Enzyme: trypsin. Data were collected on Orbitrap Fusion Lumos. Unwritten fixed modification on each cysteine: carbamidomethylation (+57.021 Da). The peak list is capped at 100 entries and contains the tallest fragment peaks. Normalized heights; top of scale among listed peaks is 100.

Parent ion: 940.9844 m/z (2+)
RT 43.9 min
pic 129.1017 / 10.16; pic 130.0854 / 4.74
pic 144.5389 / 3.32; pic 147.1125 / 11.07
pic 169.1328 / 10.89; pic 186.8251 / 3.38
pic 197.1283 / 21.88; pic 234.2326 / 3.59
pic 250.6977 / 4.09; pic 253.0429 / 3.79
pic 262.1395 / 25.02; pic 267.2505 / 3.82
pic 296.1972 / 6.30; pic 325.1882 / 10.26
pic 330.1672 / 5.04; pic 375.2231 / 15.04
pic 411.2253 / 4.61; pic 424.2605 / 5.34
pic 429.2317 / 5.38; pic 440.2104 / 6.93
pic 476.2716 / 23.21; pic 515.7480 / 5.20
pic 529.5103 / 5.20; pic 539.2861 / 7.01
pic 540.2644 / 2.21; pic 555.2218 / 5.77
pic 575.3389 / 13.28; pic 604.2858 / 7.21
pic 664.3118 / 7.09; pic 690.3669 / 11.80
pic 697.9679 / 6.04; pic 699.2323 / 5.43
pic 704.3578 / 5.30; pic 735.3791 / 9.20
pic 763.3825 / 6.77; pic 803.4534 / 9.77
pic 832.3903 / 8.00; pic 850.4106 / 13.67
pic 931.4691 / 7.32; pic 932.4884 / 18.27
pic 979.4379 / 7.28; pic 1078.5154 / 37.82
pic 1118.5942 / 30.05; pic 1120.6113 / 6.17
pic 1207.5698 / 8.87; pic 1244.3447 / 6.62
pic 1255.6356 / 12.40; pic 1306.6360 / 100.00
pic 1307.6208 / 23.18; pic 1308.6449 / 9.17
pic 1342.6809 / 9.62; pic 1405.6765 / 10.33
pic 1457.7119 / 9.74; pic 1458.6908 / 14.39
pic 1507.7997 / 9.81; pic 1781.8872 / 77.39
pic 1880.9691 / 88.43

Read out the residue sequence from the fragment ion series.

With a charge of 2+, the precursor at m/z 940.9844 amounts to 1879.954 Da as a neutral molecule.

The y series is read from the C-terminus and starts from water plus a proton (19.018):
y1 147.1125: +128.0947 = K
y2 262.1395: +115.0270 = D
y3 375.2231: +113.0836 = L/I
y4 476.2716: +101.0485 = T
y5 575.3389: +99.0673 = V
y6 690.3669: +115.0280 = D
y7 803.4534: +113.0865 = L/I
y8 932.4884: +129.0350 = E
y10 1118.5942: +186.1058 = a gap that fits S + V (order open)
y12 1342.6809: +224.0867 = a gap that fits H + S (order open)
y13 1457.7119: +115.0310 = D
y 1781.8872: +324.1753 = a gap, not read here
Taking the last y ion from MH+ leaves 99.07 = V

Take a proton (1.007) as the start and read the b series from the N-terminus:
b2 197.1283: +196.1210 = a gap that fits P + V (order open)
b3 296.1972: +99.0689 = V
b4 424.2605: +128.0633 = Q
b5 539.2861: +115.0256 = D
b7 763.3825: +224.0964 = a gap that fits H + S (order open)
b8 850.4106: +87.0281 = S
b10 1078.5154: +228.1048 = a gap that fits D + L/I, or E + V, or M + P, or N + N (order open)
b12 1306.6360: +228.1206 = a gap that fits D + L/I, or E + V (order open)

The complement of y 1781.8872 lies 97.05 from b 197.1283: P
The complement of y 932.4884 lies 99.07 from b 850.4106: V

From these steps alone: VPVQD[224.0964 Da]SVELDVTLDK. L stands for leucine or isoleucine, which have the same mass.

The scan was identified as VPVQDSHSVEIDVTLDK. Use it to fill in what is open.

- SH: calculated 224.091, observed 224.0964
Whole peptide: calculated 1879.953 Da, measured 1879.954.

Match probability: 0.99
Matched peaks: y1-H2O (129.1017); y1-NH3 (130.0854); y1 (147.1125); a2 (169.1328); b2 (197.1283); y2 (262.1395); b3 (296.1972); PVQ internal (325.1882); TLD internal (330.1672); y3 (375.2231); b4 (424.2605); SVEI internal (429.2317); PVQD internal (440.2104); y4 (476.2716); b5 (539.2861); y5 (575.3389); y6 (690.3669); a7 (735.3791); b7 (763.3825); y7 (803.4534); b8-H2O (832.3903); b8 (850.4106); b9-H2O (931.4691); y8 (932.4884); b10 (1078.5154); y10 (1118.5942); b12 (1306.6360); y12 (1342.6809); y13 (1457.7119); y16 (1781.8872); prec (1880.9691)